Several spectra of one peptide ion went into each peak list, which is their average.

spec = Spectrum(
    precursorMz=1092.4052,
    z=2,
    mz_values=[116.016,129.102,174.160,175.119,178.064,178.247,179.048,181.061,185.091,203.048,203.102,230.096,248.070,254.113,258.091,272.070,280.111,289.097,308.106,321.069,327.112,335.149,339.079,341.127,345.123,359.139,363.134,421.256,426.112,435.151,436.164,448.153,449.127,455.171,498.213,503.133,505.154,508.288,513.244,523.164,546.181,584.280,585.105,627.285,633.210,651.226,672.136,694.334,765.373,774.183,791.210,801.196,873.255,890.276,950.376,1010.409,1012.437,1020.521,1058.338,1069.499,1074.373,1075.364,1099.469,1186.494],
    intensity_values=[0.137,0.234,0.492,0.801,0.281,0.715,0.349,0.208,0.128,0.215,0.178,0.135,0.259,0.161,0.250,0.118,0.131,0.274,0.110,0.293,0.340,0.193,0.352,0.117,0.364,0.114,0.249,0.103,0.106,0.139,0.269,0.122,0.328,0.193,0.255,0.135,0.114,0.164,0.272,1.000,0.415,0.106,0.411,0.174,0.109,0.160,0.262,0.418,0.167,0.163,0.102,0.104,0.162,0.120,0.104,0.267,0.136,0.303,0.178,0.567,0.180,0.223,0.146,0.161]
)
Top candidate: TC(cam)C(cam)GSSC(cam)GQSSSC(cam)APVYC(cam)R
Conf.: good
Close rivals: -
Formula: C81H130N28O33S5; Protein: Keratin-associated protein 9-3 (KRTAP9-3, Q9BYQ3); Order taken from the database: T1-Q9, S12-C13, P15-V16
Marked peaks: 175.119 -> y1 | 335.149 -> y2 | 498.213 -> y3 | 694.334 -> y5 | 765.373 -> y6 | 1012.437 -> y8 | 1099.469 -> y9 | 1186.494 -> y10

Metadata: The biological source of the sample is Homo sapiens. Fragmentation was carried out by HCD.